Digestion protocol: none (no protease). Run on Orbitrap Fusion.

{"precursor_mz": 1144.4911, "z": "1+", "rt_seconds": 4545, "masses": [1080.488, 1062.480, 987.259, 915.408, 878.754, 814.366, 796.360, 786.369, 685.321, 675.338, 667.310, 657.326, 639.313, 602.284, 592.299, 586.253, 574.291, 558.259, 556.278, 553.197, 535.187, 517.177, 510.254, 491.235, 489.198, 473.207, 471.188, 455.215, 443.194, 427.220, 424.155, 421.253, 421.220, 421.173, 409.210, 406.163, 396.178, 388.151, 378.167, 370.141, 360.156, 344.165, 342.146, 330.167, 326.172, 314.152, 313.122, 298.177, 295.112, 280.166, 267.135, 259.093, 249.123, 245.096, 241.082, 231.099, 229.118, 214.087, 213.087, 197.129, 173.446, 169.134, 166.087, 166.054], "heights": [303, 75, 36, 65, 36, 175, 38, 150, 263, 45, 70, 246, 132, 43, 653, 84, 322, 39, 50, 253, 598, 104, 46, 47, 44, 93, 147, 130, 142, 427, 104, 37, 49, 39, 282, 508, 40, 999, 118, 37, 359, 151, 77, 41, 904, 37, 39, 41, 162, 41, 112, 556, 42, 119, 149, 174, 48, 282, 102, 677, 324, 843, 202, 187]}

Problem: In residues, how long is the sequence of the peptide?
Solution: It has 9 residues.

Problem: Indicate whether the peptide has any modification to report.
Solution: Yes. Modification list: oxidation on M4.

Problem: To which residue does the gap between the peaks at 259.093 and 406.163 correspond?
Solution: The gap is 147.070, which matches phenylalanine (F), residue mass 147.068.

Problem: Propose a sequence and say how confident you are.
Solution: EEFM[+15.9949]PVETF [very high, 99%]

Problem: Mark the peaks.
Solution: 166.09 y1 +F; 267.14 y2 +T; 396.18 y3 +E; 592.30 y5 +PV; 259.09 b2 +EE; 406.16 b3 +F; 553.20 b4 +M[+15.9949]; 249.12 y2-H2O; 574.29 y5-H2O; 675.34 y6-CH4SO; 489.20 b4-CH4SO; 535.19 b4-H2O; 586.25 b5-CH4SO; 685.32 b6-CH4SO; 814.37 b7-CH4SO; 915.41 b8-CH4SO; 231.10 a2; 378.17 a3; 1080.49 precursor-CH4SO; 326.17 internal PVE; 330.17 internal VET; 344.17 internal M[+15.9949]PV; 424.16 internal EFM[+15.9949]; 427.22 internal PVET; 473.21 internal M[+15.9949]PVE; 491.24 internal FM[+15.9949]PV